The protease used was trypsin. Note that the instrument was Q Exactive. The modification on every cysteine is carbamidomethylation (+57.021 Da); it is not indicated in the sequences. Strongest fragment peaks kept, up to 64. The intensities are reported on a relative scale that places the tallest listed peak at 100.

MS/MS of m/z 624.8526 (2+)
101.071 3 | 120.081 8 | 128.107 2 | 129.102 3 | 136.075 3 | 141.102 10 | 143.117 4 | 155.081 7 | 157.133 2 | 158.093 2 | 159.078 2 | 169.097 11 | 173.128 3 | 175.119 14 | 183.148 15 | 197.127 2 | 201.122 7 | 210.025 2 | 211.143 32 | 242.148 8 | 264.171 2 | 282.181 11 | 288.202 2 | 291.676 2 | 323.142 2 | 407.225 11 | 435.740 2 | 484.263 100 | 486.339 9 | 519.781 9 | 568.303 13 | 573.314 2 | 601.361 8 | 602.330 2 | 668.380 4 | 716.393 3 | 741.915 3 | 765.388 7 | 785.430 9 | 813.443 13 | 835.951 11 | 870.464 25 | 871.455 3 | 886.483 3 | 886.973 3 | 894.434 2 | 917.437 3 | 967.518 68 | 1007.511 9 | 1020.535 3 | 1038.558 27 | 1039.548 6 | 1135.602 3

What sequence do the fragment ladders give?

With m/z 624.8526 and charge 2+, the precursor has a neutral mass of 1247.691 Da.

In the y series, reading runs from the C-terminus and begins at water plus a proton (19.018):
y1 175.119: +156.101 = R
y? 486.339: +311.220 = a gap, left open
y? 601.361: +115.022 = D
y? 716.393: +115.032 = D
y? 813.443: +97.050 = P
y? 870.464: +57.021 = G
y? 967.518: +97.054 = P
y? 1038.558: +71.040 = A
y? 1135.602: +97.044 = P
Beyond the last y ion, up to the whole peptide (MH+): 113.10 = L/I

b series, read from the N-terminus, beginning at a proton (1.007):
b2 211.143: +210.136 = a gap that may be L/I + P (this step gives no order)
b3 282.181: +71.038 = A

From these steps alone: LPAPGPDD<gap 311.220>R. L is written for L/I.

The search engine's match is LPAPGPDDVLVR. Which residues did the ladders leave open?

Gap 311.220 -> VLV (311.221)
Peptide mass: 1247.687 Da (calculated).

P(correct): 99%
Explained peaks: internal-PA-CO (141.10), internal-PG (155.08), y1-NH3 (158.09), internal-PA (169.10), y1 (175.12), a2 (183.15), b2 (211.14), b3-H2O (264.17), b3 (282.18), y7++ (407.23), y8++ (435.74), y9++ (484.26), y4 (486.34), y10++ (519.78), y11++ (568.30), y5 (601.36), y6 (716.39), y7 (813.44), y8 (870.46), y9 (967.52), y10-H2O (1020.54), y10 (1038.56), y11 (1135.60)